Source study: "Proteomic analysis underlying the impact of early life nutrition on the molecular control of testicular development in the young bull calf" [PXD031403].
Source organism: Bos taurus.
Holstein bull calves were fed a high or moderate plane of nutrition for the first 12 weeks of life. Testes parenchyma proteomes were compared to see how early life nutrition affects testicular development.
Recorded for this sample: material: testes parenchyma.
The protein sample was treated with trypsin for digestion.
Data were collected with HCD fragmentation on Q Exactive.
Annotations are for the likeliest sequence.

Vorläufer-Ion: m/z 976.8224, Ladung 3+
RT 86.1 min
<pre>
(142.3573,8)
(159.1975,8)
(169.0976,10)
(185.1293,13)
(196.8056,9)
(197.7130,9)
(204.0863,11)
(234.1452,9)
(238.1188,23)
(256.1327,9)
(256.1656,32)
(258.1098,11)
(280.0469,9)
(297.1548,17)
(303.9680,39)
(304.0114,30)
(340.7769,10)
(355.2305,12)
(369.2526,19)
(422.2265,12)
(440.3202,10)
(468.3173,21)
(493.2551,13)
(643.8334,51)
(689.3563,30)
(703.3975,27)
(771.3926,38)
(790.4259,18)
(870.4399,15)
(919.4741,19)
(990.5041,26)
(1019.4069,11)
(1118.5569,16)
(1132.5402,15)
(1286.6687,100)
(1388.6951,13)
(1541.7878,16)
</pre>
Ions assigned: y2 +SK = 234.1452 | y4 +ST = 422.2265 | y5 +A = 493.2551 | y7 +PL = 703.3975 | y8 +S = 790.4259 | y9 +E = 919.4741 | y10 +A = 990.5041 | y11 +Q = 1118.5569 | y13 +PA = 1286.6687 | y13^2 = 643.8334 | y16 +PSA = 1541.7878 | y16^2 = 771.3926 | y18^2 +PT = 870.4399 | b2 +AL = 185.1293 | b3 +A = 256.1656 | b4 +L = 369.2526 | b5 +V = 468.3173 | b11 = 1132.5402 | a5 = 440.3202 | int(AP) = 169.0976 | int(PAQ) = 297.1548
Match: ALALVSADDFEGPTPSAPAQAESPLASTSK
Estimated confidence: 0.99
Not ruled out: -
Precursor mass error: +1.8 ppm
Share of listed intensity explained: 67%
Bonds covered: 16 of 29
Source protein: Biorientation of chromosomes in cell division 1 like 1 (BOD1L1, A0AAA9T5M5)
Neutral mass: 2927.445 Da
Order taken from the database: A1-L2, S6-E11, P13-T14, P15-A17, P18-A19, P24-L25, S27-T28, S29-K30